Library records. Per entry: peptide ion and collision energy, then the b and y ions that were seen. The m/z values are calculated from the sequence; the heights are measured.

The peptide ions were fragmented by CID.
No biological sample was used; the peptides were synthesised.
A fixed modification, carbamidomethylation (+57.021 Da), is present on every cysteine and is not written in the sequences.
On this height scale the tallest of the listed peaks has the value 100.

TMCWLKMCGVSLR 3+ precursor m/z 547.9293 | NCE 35
```
[175.119,3] (y1)
[188.121,1] (y3²⁺)
[233.095,8] (b2)
[266.166,1] (y5²⁺)
[288.203,5] (y2)
[346.181,1] (y6²⁺)
[375.235,3] (y3)
[393.126,5] (b3)
[410.696,1] (b6²⁺)
[411.702,4] (y7²⁺)
[474.303,2] (y4)
[475.749,11] (y8²⁺)
[476.216,7] (b7²⁺)
[531.325,14] (y5)
[532.291,18] (y9²⁺)
[556.231,1] (b8²⁺)
[579.205,2] (b4)
[584.742,3] (b9²⁺)
[625.331,28] (y10²⁺)
[634.276,7] (b10²⁺)
[677.792,2] (b11²⁺)
[691.356,16] (y6)
[692.289,7] (b5)
[705.346,100] (y11²⁺)
[734.334,10] (b12²⁺)
[770.866,3] (y12²⁺)
[820.384,1] (b6)
[822.396,1] (y7)
[950.491,1] (y8)
[951.425,1] (b7)
[1063.575,1] (y9)
[1168.477,1] (b9)
[1267.545,1] (b10)
```

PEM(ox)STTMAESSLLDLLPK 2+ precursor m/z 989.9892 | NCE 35
```
[357.250,23] (y3)
[374.138,14] (b3)
[461.170,4] (b4)
[470.334,30] (y4)
[493.300,1] (y9²⁺)
[562.218,7] (b5)
[585.361,33] (y5)
[593.340,5] (y11²⁺)
[663.265,5] (b6)
[698.445,30] (y6)
[709.384,2] (y13²⁺)
[794.306,16] (b7)
[803.424,4] (y15²⁺)
[811.529,22] (y7)
[865.343,20] (b8)
[876.942,10] (y16²⁺)
[898.561,33] (y8)
[941.463,5] (y17²⁺)
[994.386,7] (b9)
[1081.418,11] (b10)
[1114.635,64] (y10)
[1168.450,9] (b11)
[1185.672,100] (y11)
[1281.534,9] (b12)
[1316.713,41] (y12)
[1394.618,12] (b13)
[1417.761,33] (y13)
[1509.645,40] (b14)
[1518.808,13] (y14)
[1605.840,16] (y15)
[1622.729,31] (b15)
[1735.813,45] (b16)
[1752.876,7] (y16)
```

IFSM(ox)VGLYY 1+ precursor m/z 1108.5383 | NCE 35
```
[345.145,1] (y2)
[348.192,1] (b3)
[458.229,2] (y3)
[495.227,2] (b4)
[515.250,1] (y4)
[594.296,11] (b5)
[614.318,4] (y5)
[651.317,13] (b6)
[761.354,3] (y6)
[764.401,44] (b7)
[848.386,11] (y7)
[927.464,100] (b8)
[995.454,1] (y8)
```

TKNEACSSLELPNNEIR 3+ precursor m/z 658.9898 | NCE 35
```
[230.150,2] (b2)
[237.121,1] (b4²⁺)
[266.148,1] (y4²⁺)
[272.640,1] (b5²⁺)
[288.203,3] (y2)
[323.169,1] (y5²⁺)
[344.193,1] (b3)
[371.696,23] (y6²⁺)
[396.171,1] (b7²⁺)
[417.246,2] (y3)
[428.238,16] (y7²⁺)
[439.687,1] (b8²⁺)
[473.235,2] (b4)
[492.759,1] (y8²⁺)
[496.229,5] (b9²⁺)
[531.289,3] (y4)
[544.273,3] (b5)
[549.301,3] (y9²⁺)
[560.751,18] (b10²⁺)
[592.817,1] (y10²⁺)
[617.293,47] (b11²⁺)
[636.333,3] (y11²⁺)
[645.331,4] (y5)
[704.303,3] (b6)
[716.348,2] (y12²⁺)
[722.840,1] (b13²⁺)
[742.384,100] (y6)
[751.867,1] (y13²⁺)
[779.862,2] (b14²⁺)
[791.335,1] (b7)
[816.388,1] (y14²⁺)
[844.383,3] (b15²⁺)
[855.468,11] (y7)
[873.410,2] (y15²⁺)
[878.367,2] (b8)
[900.925,4] (b16²⁺)
[984.511,8] (y8)
[991.451,3] (b9)
[1097.595,1] (y9)
[1120.494,8] (b10)
[1233.578,9] (b11)
[1444.674,1] (b13)
```

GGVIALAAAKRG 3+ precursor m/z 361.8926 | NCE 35
```
[115.050,1] (b2)
[180.621,1] (y3²⁺)
[214.119,10] (b3)
[216.140,1] (y4²⁺)
[232.140,1] (y2)
[251.658,1] (y5²⁺)
[287.177,1] (y6²⁺)
[327.203,5] (b4)
[343.719,5] (y7²⁺)
[360.235,1] (y3)
[379.238,44] (y8²⁺)
[398.240,1] (b5)
[431.272,1] (y4)
[435.780,100] (y9²⁺)
[485.314,15] (y10²⁺)
[502.310,1] (y5)
[511.324,1] (b6)
[513.825,1] (y11²⁺)
[573.347,1] (y6)
[582.361,1] (b7)
[653.398,1] (b8)
[686.431,1] (y7)
[757.468,1] (y8)
```

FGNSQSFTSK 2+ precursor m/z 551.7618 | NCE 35
```
[205.097,15] (b2)
[234.145,16] (y2)
[285.150,1] (y5²⁺)
[319.140,14] (b3)
[335.193,49] (y3)
[349.179,1] (y6²⁺)
[406.172,15] (b4)
[449.717,29] (y8²⁺)
[478.228,10] (y9²⁺)
[482.261,26] (y4)
[534.231,100] (b5)
[569.293,66] (y5)
[621.263,6] (b6)
[697.352,42] (y6)
[768.331,10] (b7)
[784.384,50] (y7)
[869.379,7] (b8)
[898.427,38] (y8)
[955.448,24] (y9)
[956.411,18] (b9)
```

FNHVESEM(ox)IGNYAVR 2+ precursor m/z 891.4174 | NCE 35
```
[262.119,1] (b2)
[274.187,2] (y2)
[345.224,7] (y3)
[399.178,21] (b3)
[422.185,1] (b7²⁺)
[470.239,6] (y8²⁺)
[498.246,22] (b4)
[508.288,11] (y4)
[534.761,1] (y9²⁺)
[552.245,1] (b9²⁺)
[578.277,1] (y10²⁺)
[622.331,9] (y5)
[627.289,20] (b5)
[637.777,1] (b11²⁺)
[679.352,49] (y6)
[692.332,1] (y12²⁺)
[714.321,6] (b6)
[719.309,1] (b12²⁺)
[760.862,100] (y13²⁺)
[792.436,20] (y7)
[817.883,7] (y14²⁺)
[843.363,12] (b7)
[939.472,17] (y8)
[990.399,13] (b8)
[1068.514,13] (y9)
[1103.483,24] (b9)
[1155.546,47] (y10)
[1160.504,6] (b10)
[1274.547,6] (b11)
[1284.589,79] (y11)
[1383.657,31] (y12)
[1437.610,9] (b12)
[1508.647,4] (b13)
[1520.716,2] (y13)
[1607.716,11] (b14)
```

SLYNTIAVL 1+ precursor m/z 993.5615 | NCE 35
```
[302.207,1] (y3)
[364.187,1] (b3)
[415.292,1] (y4)
[478.230,1] (b4)
[516.339,1] (y5)
[579.277,4] (b5)
[630.382,2] (y6)
[692.361,20] (b6)
[763.398,19] (b7)
[793.445,2] (y7)
[862.467,100] (b8)
[906.529,1] (y8)
```

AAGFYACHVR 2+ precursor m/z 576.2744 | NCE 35
```
[175.119,3] (y1)
[200.103,5] (b3)
[274.187,9] (y2)
[321.661,1] (y5²⁺)
[347.171,6] (b4)
[403.192,12] (y6²⁺)
[411.246,20] (y3)
[476.727,20] (y7²⁺)
[489.219,1] (b9²⁺)
[505.237,100] (y8²⁺)
[510.235,14] (b5)
[540.756,27] (y9²⁺)
[571.277,24] (y4)
[581.272,1] (b6)
[642.314,58] (y5)
[741.302,5] (b7)
[805.377,76] (y6)
[878.361,9] (b8)
[952.446,4] (y7)
[977.430,12] (b9)
[1009.467,14] (y8)
[1080.504,1] (y9)
```

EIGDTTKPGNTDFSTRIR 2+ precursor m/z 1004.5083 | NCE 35
```
[288.203,1] (y2)
[300.155,1] (b3)
[415.182,1] (b4)
[444.304,1] (y3)
[450.227,1] (b9²⁺)
[507.249,1] (b10²⁺)
[516.230,7] (b5)
[545.352,2] (y4)
[555.289,1] (y9²⁺)
[557.772,1] (b11²⁺)
[615.286,1] (b12²⁺)
[617.278,1] (b6)
[632.326,5] (y11²⁺)
[632.384,5] (y5)
[696.373,3] (y12²⁺)
[745.373,3] (b7)
[746.897,2] (y13²⁺)
[779.452,34] (y6)
[782.860,1] (b15²⁺)
[797.421,91] (y14²⁺)
[842.425,3] (b8)
[854.934,3] (y15²⁺)
[883.445,2] (y16²⁺)
[894.479,3] (y7)
[899.447,11] (b9)
[917.453,5] (b17²⁺)
[939.987,47] (y17²⁺)
[995.527,100] (y8)
[1013.490,1] (b10)
[1109.570,1] (y9)
[1114.537,1] (b11)
[1166.591,1] (y10)
[1229.564,15] (b12)
[1263.644,10] (y11)
[1376.633,1] (b13)
[1391.739,1] (y12)
[1463.665,1] (b14)
[1492.787,1] (y13)
[1593.834,1] (y14)
[1720.814,1] (b16)
[1765.883,1] (y16)
[1833.898,3] (b17)
```

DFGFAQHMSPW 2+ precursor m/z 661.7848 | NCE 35
```
[205.097,2] (y1)
[263.103,1] (b2)
[302.150,57] (y2)
[320.124,2] (b3)
[329.144,1] (y5²⁺)
[389.182,3] (y3)
[428.692,1] (y7²⁺)
[467.193,2] (b4)
[467.697,1] (b8²⁺)
[502.226,1] (y8²⁺)
[511.213,1] (b9²⁺)
[520.222,1] (y4)
[530.737,5] (y9²⁺)
[538.230,2] (b5)
[559.740,5] (b10²⁺)
[604.271,1] (y10²⁺)
[657.281,1] (y5)
[666.288,1] (b6)
[785.340,3] (y6)
[803.347,2] (b7)
[856.377,9] (y7)
[934.388,4] (b8)
[1003.445,6] (y8)
[1021.420,100] (b9)
[1060.467,4] (y9)
[1118.472,1] (b10)
```

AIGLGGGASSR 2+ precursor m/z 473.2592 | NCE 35
```
[175.119,2] (y1)
[185.128,14] (b2)
[242.150,20] (b3)
[262.151,3] (y2)
[267.635,1] (y6²⁺)
[296.146,1] (y7²⁺)
[349.183,9] (y3)
[352.688,2] (y8²⁺)
[355.234,29] (b4)
[381.199,32] (y9²⁺)
[412.255,13] (b5)
[420.220,4] (y4)
[437.741,4] (y10²⁺)
[477.242,1] (y5)
[526.298,1] (b7)
[534.263,21] (y6)
[591.284,100] (y7)
[597.336,5] (b8)
[684.367,2] (b9)
[704.369,8] (y8)
[761.390,66] (y9)
[771.400,1] (b10)
[874.474,1] (y10)
```